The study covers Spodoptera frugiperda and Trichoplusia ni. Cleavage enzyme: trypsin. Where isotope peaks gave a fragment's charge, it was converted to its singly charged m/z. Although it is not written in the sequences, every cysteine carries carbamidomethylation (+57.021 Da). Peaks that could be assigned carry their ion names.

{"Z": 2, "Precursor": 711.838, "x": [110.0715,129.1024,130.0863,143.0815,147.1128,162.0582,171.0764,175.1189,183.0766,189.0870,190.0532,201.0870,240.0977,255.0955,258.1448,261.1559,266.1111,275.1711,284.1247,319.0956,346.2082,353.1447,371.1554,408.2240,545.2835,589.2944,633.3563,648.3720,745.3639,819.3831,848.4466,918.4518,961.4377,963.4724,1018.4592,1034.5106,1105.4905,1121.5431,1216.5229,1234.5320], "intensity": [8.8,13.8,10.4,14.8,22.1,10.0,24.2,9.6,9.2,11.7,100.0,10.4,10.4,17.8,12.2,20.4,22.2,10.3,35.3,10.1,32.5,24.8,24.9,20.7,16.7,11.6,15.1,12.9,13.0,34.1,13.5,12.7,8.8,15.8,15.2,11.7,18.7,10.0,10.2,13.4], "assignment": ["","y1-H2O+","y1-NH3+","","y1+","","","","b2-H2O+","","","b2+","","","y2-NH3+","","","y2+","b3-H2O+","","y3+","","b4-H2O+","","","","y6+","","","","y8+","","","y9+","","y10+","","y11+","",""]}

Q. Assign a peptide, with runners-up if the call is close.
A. [+42.0106]-ASTSADSQSSIAQK
Assignment confidence: confident, 99%

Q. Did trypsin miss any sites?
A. No missed sites.

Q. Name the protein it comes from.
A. COP9 signalosome complex subunit 5 (LOC118267055, A0A2H1WVA7, Spodoptera frugiperda), residues 2 to 15.

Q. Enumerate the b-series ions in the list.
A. b2.